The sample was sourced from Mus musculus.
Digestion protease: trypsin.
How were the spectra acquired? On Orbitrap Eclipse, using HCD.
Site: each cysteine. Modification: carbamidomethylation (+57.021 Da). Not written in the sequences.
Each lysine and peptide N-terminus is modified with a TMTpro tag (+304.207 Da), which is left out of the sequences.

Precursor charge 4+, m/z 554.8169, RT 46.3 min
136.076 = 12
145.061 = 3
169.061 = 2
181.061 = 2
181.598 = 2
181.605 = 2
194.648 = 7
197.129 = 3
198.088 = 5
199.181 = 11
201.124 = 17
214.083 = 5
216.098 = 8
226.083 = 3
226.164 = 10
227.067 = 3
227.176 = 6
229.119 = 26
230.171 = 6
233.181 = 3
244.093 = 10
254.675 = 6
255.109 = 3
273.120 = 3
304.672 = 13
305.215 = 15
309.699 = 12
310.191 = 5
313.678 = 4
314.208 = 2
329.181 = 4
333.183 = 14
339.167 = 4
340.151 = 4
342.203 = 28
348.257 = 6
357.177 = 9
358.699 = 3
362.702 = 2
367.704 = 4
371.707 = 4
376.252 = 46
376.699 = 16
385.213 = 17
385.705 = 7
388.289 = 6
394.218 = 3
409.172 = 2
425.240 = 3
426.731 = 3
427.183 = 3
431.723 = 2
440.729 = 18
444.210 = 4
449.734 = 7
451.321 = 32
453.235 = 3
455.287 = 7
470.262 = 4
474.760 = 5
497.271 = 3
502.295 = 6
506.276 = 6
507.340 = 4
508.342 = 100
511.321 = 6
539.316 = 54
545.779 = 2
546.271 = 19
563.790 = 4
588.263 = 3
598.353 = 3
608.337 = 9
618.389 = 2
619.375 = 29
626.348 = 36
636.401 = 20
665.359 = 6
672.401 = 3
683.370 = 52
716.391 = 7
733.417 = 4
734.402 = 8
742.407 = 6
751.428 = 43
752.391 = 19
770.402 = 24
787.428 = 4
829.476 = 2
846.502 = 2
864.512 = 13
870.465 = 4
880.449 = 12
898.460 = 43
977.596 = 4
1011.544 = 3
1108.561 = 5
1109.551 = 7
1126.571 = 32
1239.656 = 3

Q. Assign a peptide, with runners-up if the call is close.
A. AYSGSQIDILIDQGK - 0.99

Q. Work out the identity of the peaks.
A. [(136.076, "imm Y"), (145.061, "SG internal"), (198.088, "SQ-H2O internal"), (199.181, "IL-CO internal"), (201.124, "ID-CO internal"), (216.098, "SQ internal"), (226.164, "y1^2"), (227.176, "IL internal"), (229.119, "ID internal"), (244.093, "DQ internal"), (254.675, "y2^2"), (255.109, "GSQ-H2O internal"), (273.120, "GSQ internal"), (305.215, "intact tag"), (310.191, "y3-NH3^2"), (329.181, "SQI internal"), (342.203, "IDI internal"), (348.257, "a1"), (357.177, "QID internal"), (367.704, "y4-NH3^2"), (376.252, "b1"), (444.210, "SQID internal"), (451.321, "y1"), (455.287, "IDIL internal"), (470.262, "QIDI internal"), (508.342, "y2"), (511.321, "a2"), (539.316, "b2"), (598.353, "a3"), (608.337, "b3-H2O"), (618.389, "y3-H2O"), (619.375, "y3-NH3"), (626.348, "b3"), (636.401, "y3"), (665.359, "b4-H2O"), (683.370, "b4"), (733.417, "y4-H2O"), (734.402, "y4-NH3"), (742.407, "a5"), (751.428, "y4"), (752.391, "b5-H2O"), (770.402, "b5"), (846.502, "y5-H2O"), (864.512, "y5"), (870.465, "a6"), (880.449, "b6-H2O"), (898.460, "b6"), (977.596, "y6"), (1011.544, "b7"), (1108.561, "b8-H2O"), (1109.551, "b8-NH3"), (1126.571, "b8"), (1239.656, "b9")]

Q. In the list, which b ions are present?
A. b1, b2, b3, b4, b5, b6, b7, b8 and b9.

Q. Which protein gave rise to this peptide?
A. S-formylglutathione hydrolase (Esd, Q9R0P3), residues 210 to 224.